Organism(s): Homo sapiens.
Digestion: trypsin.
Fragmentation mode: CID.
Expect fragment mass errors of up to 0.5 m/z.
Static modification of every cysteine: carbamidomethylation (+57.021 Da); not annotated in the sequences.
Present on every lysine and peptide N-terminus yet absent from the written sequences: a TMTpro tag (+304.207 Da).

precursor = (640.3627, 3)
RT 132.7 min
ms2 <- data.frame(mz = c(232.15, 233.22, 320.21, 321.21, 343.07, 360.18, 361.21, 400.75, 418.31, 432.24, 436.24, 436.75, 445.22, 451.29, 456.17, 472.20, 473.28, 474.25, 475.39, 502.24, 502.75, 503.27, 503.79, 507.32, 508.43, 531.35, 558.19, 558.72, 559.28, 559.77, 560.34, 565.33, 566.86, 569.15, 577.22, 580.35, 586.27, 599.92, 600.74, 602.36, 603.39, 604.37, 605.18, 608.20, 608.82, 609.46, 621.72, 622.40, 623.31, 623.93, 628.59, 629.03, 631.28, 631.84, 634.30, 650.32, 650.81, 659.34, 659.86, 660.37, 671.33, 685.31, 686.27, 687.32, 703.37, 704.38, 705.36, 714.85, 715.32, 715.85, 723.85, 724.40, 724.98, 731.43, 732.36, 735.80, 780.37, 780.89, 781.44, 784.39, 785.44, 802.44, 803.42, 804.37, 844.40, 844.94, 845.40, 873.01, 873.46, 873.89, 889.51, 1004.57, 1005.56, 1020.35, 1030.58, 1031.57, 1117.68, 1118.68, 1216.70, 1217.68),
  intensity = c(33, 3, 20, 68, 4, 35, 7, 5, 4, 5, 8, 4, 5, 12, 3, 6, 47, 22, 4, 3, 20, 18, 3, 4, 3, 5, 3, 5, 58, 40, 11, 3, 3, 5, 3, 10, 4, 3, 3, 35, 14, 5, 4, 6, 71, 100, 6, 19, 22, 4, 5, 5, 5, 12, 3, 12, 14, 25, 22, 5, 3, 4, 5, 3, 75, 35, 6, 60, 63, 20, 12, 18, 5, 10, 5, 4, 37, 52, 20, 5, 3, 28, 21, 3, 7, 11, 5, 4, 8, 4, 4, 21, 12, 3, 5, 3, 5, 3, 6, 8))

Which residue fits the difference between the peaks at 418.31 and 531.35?
It works out to 113.04, which fits leucine or isoleucine (L/I) (residue mass 113.08).

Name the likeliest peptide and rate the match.
LLAESADLVTELQGR, probability 99%

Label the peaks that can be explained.
232.15 y2, 360.18 y3, 361.21 y3+i, 418.31 b1, 473.28 y4, 502.75 b7^2, 531.35 b2, 559.28 b8^2, 602.36 y5, 603.39 y5+i, 608.82 b9^2, 650.32 y12-H2O^2 or b10-H2O^2, 659.34 y12^2 or b10^2, 703.37 y6, 704.38 y6+i, 714.85 b11-H2O^2, 724.40 b11^2, 731.43 b4, 732.36 b4+i, 780.89 b12^2, 802.44 y7, 844.94 b13^2, 873.01 b14^2, 889.51 b6, 1004.57 b7, 1005.56 b7+i, 1030.58 y9, 1031.57 y9+i, 1117.68 b8, 1118.68 b8+i, 1216.70 b9

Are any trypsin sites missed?
None present.

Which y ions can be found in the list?
y2, y3, y4, y5, y6, y7 and y9.

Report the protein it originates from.
NAD-dependent protein deacetylase sirtuin-7 (SIRT7, Q9NRC8), residues 50 to 64.